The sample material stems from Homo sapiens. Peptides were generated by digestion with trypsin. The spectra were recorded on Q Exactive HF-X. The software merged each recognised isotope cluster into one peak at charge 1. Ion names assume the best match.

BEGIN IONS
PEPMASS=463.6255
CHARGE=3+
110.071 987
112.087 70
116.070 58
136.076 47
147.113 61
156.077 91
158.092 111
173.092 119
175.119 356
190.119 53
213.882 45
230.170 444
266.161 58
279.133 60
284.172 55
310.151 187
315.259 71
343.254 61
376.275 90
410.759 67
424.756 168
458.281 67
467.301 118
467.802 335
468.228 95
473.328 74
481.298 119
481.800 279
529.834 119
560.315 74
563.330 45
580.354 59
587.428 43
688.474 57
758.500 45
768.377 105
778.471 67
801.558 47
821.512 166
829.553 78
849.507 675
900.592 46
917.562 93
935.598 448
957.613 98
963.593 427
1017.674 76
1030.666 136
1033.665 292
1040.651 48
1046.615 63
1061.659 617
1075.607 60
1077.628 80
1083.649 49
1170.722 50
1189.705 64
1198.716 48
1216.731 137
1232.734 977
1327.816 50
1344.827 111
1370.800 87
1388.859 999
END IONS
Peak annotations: 112.087 imm(R-17); 158.092 y(1)-17; 175.119 y(1); 230.170 cleaved tag; 315.259 a(1); 343.254 b(1); 529.834 b(6)^2+; 560.315 y(6); 801.558 a(3); 829.553 b(3); 900.592 b(4); 957.613 b(5); 1040.651 b(6)-18; 1046.615 y(8); 1388.859 prec
Leading candidate: [TMT6plex]-LK[TMT6plex]EAGTVGR
Estimated confidence: 90%
Chemical formula: C55[13C]8H111N15[15N]2O17
Explained intensity: 24%
Bonds covered: 6 of 8
Taxon: Homo sapiens
Residues the ladder does not order: K2-E3, V7-G8